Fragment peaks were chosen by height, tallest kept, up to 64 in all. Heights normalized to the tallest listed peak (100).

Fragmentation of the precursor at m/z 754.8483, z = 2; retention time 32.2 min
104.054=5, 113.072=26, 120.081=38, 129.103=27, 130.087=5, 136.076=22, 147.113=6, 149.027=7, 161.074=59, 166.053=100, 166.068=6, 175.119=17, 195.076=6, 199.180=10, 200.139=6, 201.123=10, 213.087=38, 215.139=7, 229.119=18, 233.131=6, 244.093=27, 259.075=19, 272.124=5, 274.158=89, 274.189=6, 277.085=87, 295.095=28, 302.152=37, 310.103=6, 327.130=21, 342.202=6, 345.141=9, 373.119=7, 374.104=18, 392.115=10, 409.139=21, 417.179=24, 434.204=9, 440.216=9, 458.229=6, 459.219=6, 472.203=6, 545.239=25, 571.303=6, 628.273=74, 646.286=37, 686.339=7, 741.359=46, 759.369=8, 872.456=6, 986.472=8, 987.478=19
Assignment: [+57.0215]-MLDQTLLDLNEM[+15.9949]
Conf.: 75%
Runners-up: -
Observed mass: 1507.682 Da
Peak annotations: 166.05 (y1) | 295.10 (y2) | 409.14 (y3) | 302.15 (b2) | 417.18 (b3) | 545.24 (b4) | 646.29 (b5) | 759.37 (b6) | 872.46 (b7) | 987.48 (b8) | 277.09 (y2-H2O) | 345.14 (y3-CH4SO) | 392.12 (y3-NH3) | 686.34 (y6-CH4SO) | 628.27 (b5-H2O) | 741.36 (b6-H2O) | 161.07 (a1) | 274.16 (a2) | 201.12 (internal LD-CO) | 215.14 (internal TL) | 229.12 (internal LD) | 244.09 (internal DQ) | 342.20 (internal LLD) | 472.20 (internal DLNE) | 104.05 (imm M)

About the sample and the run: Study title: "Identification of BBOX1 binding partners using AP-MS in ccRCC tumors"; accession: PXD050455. organism=Homo sapiens. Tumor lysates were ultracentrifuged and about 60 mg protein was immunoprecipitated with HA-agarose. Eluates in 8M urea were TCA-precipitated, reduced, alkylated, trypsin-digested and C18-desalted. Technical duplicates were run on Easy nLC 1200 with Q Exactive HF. The sample: material: cell-derived xenograft tumor; extract: HA-agarose immunoprecipitate, tryptic digest. Proteins were cut into peptides with trypsin. Recorded with HCD fragmentation (instrument: Q Exactive HF).